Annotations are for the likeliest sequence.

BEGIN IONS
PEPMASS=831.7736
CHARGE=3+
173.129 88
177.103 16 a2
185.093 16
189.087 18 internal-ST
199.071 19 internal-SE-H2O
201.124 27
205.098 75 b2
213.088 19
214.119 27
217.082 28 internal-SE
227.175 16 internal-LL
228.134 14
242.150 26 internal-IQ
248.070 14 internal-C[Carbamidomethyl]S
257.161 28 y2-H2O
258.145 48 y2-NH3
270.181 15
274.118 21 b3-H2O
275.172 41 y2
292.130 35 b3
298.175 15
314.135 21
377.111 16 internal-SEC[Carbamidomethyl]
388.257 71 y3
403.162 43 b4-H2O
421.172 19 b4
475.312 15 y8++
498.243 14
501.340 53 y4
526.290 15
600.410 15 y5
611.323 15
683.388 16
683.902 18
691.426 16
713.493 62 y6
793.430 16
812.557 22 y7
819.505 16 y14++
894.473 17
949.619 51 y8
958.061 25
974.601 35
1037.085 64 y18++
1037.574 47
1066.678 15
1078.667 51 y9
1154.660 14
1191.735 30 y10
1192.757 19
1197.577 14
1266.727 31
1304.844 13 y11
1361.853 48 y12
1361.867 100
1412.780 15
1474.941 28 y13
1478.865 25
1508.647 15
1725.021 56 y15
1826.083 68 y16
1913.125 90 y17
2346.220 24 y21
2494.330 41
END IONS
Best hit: FGSEC[Carbamidomethyl]STSYLGLLEHVLVIIQK (near certain, 99%)
Theoretical neutral mass: 2492.2985 Da; Cleavages seen: 20 of 21; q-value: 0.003; Measured neutral mass: 2492.299 Da; Order not shown by the fragments: Q21-K22

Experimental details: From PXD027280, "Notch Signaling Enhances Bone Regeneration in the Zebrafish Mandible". This one is from Danio rerio. Sample conditions: material: regenerating mandible tissue. enzyme=trypsin. These spectra were measured on Q Exactive HF. Multiply charged fragments may be listed at their singly charged m/z, since the data were charge-deconvoluted.